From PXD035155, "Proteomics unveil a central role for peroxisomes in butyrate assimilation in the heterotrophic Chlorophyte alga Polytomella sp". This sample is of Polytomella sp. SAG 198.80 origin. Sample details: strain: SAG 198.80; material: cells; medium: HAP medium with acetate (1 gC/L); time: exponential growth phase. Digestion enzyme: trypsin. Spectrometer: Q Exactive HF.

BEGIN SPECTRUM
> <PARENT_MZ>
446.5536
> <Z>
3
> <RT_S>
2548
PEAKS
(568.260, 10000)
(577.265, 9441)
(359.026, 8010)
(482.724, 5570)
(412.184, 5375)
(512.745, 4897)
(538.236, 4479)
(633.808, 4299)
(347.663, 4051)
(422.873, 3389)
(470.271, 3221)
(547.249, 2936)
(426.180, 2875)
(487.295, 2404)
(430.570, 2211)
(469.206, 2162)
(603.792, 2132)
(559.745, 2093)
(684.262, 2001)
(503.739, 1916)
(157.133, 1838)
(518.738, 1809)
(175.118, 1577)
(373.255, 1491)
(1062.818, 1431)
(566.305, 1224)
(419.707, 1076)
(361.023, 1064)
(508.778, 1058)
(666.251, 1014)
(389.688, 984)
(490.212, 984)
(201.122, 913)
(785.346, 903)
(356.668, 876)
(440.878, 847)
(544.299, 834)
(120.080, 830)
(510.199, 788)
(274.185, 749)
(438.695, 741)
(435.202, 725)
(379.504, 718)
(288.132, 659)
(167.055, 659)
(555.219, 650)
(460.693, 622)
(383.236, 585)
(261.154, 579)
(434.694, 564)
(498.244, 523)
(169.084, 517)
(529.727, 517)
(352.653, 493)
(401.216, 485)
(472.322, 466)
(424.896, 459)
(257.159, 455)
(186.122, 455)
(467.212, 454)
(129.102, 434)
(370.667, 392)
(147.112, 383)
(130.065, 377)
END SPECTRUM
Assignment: AIEWAIENVVR + a calcium ion in place of two protons (+37.947 Da) (site open)
Match confidence: fairly confident
Peak labels:
| m/z | ion |
|---|---|
| 157.133 | a2 |
| 175.118 | y1 |
| 257.159 | y2-17 |
| 274.185 | y2 |
| 373.255 | y3 |
| 419.707 | y7^2 |
| 422.873 | y10^3 |
| 440.878 | prec-17^3 |
| 470.271 | y4-17 |
| 487.295 | y4 |
| 503.739 | y8-18^2 |
| 512.745 | y8^2 |
| 568.260 | y9-18^2 |
| 577.265 | y9^2 |
| 633.808 | y10^2 |